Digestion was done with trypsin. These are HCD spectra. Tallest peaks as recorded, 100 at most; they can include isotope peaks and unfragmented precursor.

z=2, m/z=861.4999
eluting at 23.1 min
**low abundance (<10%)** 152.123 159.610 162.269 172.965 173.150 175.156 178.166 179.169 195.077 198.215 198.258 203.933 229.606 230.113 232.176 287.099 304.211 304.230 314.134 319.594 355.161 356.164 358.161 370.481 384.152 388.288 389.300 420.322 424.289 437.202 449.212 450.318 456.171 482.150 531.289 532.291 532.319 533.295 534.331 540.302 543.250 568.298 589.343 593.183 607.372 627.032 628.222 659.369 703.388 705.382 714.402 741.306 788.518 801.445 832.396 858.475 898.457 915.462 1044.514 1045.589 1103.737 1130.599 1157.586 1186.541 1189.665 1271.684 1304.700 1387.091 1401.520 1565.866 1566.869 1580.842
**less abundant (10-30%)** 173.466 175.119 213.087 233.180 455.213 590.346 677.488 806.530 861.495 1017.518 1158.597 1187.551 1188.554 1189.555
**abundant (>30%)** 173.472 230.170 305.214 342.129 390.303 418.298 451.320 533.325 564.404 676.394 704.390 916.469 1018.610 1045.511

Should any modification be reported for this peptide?
Yes. On the peptide: an iTRAQ 8-plex tag on the N-terminus and an iTRAQ 8-plex tag on K10.

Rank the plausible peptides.
(itraq8)-IDGNPDELIK(itraq8), probability 99%

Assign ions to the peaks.
451.320 y(1) | 564.404 y(2) | 677.488 y(3) | 806.530 y(4) | 1018.610 y(6) | 1189.665 y(8) | 1304.700 y(9) | 418.298 b(1) | 533.325 b(2) | 590.346 b(3) | 704.390 b(4) | 801.445 b(5) | 916.469 b(6) | 1045.511 b(7) | 1158.597 b(8) | 1271.684 b(9) | 788.518 y(4)-H2O | 898.457 b(6)-H2O | 390.303 a(1) | 676.394 a(4) | 1017.518 a(7) | 1130.599 a(8) | 861.495 prec++ | 213.087 int PD | 287.099 int DGN | 342.129 int PDE | 358.161 int DEL | 384.152 int DGNP | 455.213 int PDEL | 456.171 int NPDE | 568.298 int PDELI | 305.214 whole tag | 534.331 b(2) isotope | 705.382 b(4) isotope